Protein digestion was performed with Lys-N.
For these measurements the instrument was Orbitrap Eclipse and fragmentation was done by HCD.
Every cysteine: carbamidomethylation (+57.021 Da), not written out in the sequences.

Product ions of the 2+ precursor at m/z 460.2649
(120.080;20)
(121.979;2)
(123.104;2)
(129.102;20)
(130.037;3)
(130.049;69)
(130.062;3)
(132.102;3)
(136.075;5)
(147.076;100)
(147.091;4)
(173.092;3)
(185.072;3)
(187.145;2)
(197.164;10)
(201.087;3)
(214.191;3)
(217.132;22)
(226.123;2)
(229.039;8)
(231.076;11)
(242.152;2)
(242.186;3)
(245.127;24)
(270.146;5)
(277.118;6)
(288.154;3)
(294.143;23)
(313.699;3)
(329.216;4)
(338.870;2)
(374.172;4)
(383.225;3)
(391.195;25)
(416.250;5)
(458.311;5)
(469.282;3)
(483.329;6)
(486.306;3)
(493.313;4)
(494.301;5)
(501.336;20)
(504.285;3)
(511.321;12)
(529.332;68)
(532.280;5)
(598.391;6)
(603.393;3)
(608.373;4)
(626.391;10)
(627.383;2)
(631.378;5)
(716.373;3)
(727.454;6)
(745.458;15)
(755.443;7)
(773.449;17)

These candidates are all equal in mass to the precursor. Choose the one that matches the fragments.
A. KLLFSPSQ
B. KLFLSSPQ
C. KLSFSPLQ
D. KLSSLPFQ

The answer is KLSSLPFQ, option D.

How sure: confident
Peaks accounted for:
147.076: y1
294.143: y2
391.195: y3
504.285: y4
242.186: b2
329.216: b3
416.250: b4
529.332: b5
626.391: b6
313.699: b6²⁺
773.449: b7
130.049: y1-NH3
277.118: y2-NH3
374.172: y3-NH3
511.321: b5-H2O
608.373: b6-H2O
755.443: b7-H2O
214.191: a2
501.336: a5
598.391: a6
745.458: a7
217.132: internal PF-CO
245.127: internal PF
270.146: internal LSS-H2O
288.154: internal LSS
120.080: imm(F)